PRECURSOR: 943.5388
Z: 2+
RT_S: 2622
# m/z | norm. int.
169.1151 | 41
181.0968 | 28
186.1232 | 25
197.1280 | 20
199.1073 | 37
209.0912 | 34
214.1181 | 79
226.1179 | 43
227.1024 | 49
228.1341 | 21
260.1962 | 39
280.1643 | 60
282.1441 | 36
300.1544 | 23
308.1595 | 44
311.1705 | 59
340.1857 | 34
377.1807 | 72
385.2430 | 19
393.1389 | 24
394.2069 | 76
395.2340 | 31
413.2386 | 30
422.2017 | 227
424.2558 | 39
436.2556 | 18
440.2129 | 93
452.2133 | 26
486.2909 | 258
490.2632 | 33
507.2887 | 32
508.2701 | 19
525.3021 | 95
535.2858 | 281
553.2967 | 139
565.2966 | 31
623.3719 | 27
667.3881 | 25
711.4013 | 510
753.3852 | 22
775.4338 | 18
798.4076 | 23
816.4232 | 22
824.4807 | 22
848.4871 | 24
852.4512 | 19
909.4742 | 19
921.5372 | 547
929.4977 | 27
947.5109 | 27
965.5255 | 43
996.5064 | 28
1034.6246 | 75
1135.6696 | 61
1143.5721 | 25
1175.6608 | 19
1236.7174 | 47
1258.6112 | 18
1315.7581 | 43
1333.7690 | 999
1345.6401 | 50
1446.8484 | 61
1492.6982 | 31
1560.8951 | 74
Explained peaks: 260.1962 = y2 +LK; 486.2909 = y4 +PE; 711.4013 = y6 +PQ; 824.4807 = y7 +I; 921.5372 = y8 +P; 1034.6246 = y9 +I; 1135.6696 = y10 +T; 1236.7174 = y11 +T; 1333.7690 = y12 +P; 667.3881 = y12 2+; 1446.8484 = y13 +L; 1560.8951 = y14 +N; 227.1024 = b2 +EP; 440.2129 = b4 +VN; 553.2967 = b5 +L; 852.4512 = b8 +PTT; 965.5255 = b9 +I; 1175.6608 = b11 +PI; 1315.7581 = y12-H2O; 209.0912 = b2-H2O; 308.1595 = b3-H2O; 422.2017 = b4-H2O; 535.2858 = b5-H2O; 947.5109 = b9-H2O; 199.1073 = a2; 525.3021 = a5; 186.1232 = int VN-CO; 197.1280 = int PV; 214.1181 = int VN; 226.1179 = int PQ; 228.1341 = int NL; 282.1441 = int PTT-H2O; 300.1544 = int PTT; 311.1705 = int PVN; 340.1857 = int PEL; 413.2386 = int LPTT; 424.2558 = int PVNL; 436.2556 = int PIPQ; 452.2133 = int PQPE; 565.2966 = int PQPEL; 623.3719 = int PTTIPI
Best hit: EPVNLPTTIPIPQPELK
Confidence: high
Next best: -
Modified residues: none
Formula: C87H144N20O26
Precursor error: +3.7 ppm
Matched intensity: 86%
Cleavages seen: 12 of 16
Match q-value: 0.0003
Observed mass: 1885.063 Da

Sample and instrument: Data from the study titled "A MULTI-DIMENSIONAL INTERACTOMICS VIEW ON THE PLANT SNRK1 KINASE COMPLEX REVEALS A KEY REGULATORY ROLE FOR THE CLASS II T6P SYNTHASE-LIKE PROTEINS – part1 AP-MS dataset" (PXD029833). Organism of origin: Arabidopsis thaliana. Proteolysis was carried out with trypsin.